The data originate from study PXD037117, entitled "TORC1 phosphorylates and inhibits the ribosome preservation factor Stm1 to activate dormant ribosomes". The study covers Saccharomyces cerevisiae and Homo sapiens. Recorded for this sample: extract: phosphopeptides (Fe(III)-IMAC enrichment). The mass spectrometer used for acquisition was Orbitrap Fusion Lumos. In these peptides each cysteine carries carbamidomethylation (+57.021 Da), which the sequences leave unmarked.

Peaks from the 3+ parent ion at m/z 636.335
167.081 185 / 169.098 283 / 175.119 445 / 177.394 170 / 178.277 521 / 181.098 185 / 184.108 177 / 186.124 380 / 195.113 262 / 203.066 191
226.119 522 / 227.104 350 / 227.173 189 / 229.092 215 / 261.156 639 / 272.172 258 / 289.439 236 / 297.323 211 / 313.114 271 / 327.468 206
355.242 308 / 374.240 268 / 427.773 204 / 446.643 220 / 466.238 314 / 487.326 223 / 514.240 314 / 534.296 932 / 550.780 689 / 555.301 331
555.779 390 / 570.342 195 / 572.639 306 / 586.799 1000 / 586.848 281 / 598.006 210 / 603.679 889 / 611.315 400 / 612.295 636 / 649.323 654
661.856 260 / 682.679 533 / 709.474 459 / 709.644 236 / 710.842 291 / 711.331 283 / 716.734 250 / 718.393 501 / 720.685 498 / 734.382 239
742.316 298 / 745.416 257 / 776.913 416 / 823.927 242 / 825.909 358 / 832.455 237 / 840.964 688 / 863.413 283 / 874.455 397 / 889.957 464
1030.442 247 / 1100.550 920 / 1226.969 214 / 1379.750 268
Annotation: 261.156 y2; 374.240 y3; 487.326 y4; 745.416 y6; 874.455 y7; 1100.550 y9; 550.780 y9^2; 825.909 y14^2; 889.957 y15^2; 710.842 b12^2; 823.927 b14^2; 776.913 y14-H3PO4^2; 840.964 y15-H3PO4^2; 709.474 b7-H3PO4; 355.242 b7-H3PO4^2; 661.856 b12-H3PO4^2; 718.393 b13-H3PO4^2; 603.679 p-H3PO4^3
Interpretation: KKGAKLT[Phospho]PEEEEILNK, 99%
Theoretical neutral mass: 1905.9813 Da; Intensity explained: 35%; Precursor neutral mass: 1905.983 Da